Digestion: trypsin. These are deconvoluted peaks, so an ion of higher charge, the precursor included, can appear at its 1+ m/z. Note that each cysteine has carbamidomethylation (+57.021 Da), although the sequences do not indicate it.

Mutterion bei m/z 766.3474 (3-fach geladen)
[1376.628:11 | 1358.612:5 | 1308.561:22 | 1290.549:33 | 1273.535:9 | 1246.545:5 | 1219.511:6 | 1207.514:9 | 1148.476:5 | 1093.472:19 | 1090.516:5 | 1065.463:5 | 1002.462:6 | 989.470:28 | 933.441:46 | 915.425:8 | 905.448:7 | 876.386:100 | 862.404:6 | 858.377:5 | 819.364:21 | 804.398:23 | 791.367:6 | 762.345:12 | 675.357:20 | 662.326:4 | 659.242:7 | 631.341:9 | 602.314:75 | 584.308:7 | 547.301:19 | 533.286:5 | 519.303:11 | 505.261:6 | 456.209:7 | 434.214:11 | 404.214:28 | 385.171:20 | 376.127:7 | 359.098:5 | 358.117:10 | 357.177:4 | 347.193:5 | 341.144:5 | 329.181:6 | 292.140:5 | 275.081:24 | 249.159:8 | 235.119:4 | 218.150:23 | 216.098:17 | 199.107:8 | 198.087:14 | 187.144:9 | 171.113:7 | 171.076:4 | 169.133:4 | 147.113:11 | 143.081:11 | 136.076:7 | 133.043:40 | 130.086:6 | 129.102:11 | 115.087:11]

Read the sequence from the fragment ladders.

Converting the precursor at m/z 766.3474 (3+) to neutral mass gives 2296.020 Da.

From a start of water plus a proton (19.018), the y ions read from the C-terminal end:
y1 147.113: +128.095 = K
y2 218.150: +71.037 = A
y3 347.193: +129.043 = E
y4 404.214: +57.021 = G
y5 505.261: +101.047 = T
y6 602.314: +97.053 = P
y7 762.345: +160.031 = C(+57.02)
y8 819.364: +57.019 = G
y9 876.386: +57.022 = G
y10 989.470: +113.084 = L/I
y11 1090.516: +101.046 = T
Last y -> MH+ (whole peptide): 1206.51 = a gap, left open

b series, read from the N-terminus, beginning at a proton (1.007):
b2 143.081: +142.074 = a gap consistent with A + A
b ion 434.214: +291.133 = maybe Q + Y; order not shown
b ion 547.301: +113.087 = L/I
b ion 675.357: +128.056 = Q
b ion 804.398: +129.041 = E
b ion 933.441: +129.043 = E
b ion 1093.472: +160.031 = C(+57.02)
b ion 1207.514: +114.042 = N
b ion 1308.561: +101.047 = T

Result: [gap 142.074][gap 291.133]LQEECNTLGGCPTGEAK, incomplete where a mass is shown. Read L as L or I.

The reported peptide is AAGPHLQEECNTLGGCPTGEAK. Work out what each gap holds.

AA accounts for the 142.074 gap (calc. 142.074).
GPH accounts for the 291.133 gap (calc. 291.133).
Whole peptide: calculated 2296.021 Da, measured 2296.020.

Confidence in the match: 0.99
Fragment matches:
a2 115.087
y1-H2O 129.102
y1-NH3 130.086
Imm-C(cam) 133.043
b2 143.081
y1 147.113
int(LG) 171.113
int(NT-H2O) 198.087
int(PT) 199.107
int(NT) 216.098
y2 218.150
int(PH) 235.119
int(CN) 275.081
int(GPH) 292.140
y3-H2O 329.181
y3 347.193
int(CNT-H2O) 358.117
int(CNT) 376.127
int(PTGE) 385.171
y4 404.214
b5 434.214
int(PTGEA) 456.209
y5 505.261
a6 519.303
b6 547.301
y6-H2O 584.308
y6 602.314
b7 675.357
y7 762.345
b8 804.398
y8 819.364
y9-H2O 858.377
y9 876.386
a9 905.448
b9-H2O 915.425
b9 933.441
y10 989.470
y11 1090.516
b10 1093.472
b11 1207.514
b12-H2O 1290.549
b12 1308.561